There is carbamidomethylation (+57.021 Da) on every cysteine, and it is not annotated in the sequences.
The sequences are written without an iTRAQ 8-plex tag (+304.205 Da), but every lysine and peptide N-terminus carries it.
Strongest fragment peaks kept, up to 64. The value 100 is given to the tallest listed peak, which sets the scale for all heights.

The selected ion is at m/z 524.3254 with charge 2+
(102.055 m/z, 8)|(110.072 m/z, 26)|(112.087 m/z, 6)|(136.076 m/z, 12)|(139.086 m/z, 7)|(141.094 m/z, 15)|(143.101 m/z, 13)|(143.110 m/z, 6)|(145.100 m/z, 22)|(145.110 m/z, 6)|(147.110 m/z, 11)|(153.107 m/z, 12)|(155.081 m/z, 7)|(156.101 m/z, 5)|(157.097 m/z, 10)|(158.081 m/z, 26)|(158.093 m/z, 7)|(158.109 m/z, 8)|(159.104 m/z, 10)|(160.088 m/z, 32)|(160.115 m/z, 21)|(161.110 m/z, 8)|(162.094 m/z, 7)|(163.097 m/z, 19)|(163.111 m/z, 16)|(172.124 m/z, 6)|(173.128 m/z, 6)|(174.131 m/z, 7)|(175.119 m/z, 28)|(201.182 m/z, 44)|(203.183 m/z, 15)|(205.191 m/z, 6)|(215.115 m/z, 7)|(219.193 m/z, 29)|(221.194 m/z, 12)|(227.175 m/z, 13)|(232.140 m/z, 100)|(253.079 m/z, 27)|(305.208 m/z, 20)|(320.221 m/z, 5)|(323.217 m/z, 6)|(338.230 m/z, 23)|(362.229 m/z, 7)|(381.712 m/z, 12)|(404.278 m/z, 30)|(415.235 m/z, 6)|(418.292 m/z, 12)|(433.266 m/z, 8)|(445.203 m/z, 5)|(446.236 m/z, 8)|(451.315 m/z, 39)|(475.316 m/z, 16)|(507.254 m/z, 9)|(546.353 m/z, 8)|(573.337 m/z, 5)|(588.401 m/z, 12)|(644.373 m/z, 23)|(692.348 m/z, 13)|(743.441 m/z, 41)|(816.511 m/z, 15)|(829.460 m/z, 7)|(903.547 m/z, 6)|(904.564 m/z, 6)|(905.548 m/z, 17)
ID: VALLDGR [good]
Modifications: only the fixed ones | Formula: C39[13C]7H82N13[15N]O13 | Calculated mass: 1046.6391 Da | Precursor error: -2.7 ppm | Intensity explained: 25% | Cleavages seen: 5 of 6 | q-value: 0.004 | Observed mass: 1046.636 Da | Peptide ends: one end was not made by the enzyme | Residues the ladder does not order: L4-D5
Ion assignments:
  175.119 y1
  232.140 y2
  573.337 y5
  644.373 y6
  404.278 b1
  475.316 b2
  588.401 b3
  816.511 b5
  158.093 y1-NH3
  215.115 y2-NH3
  112.087 R-NH3 immonium

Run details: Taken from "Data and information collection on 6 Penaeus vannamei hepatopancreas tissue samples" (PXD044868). Sample: Penaeus vannamei. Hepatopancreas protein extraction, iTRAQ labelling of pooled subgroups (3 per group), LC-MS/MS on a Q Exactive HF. Sample conditions: material: hepatopancreas; treatment: white spot syndrome virus infection; time: 12 h post infection. The digest was prepared with trypsin. Instrument of acquisition: Q Exactive HF.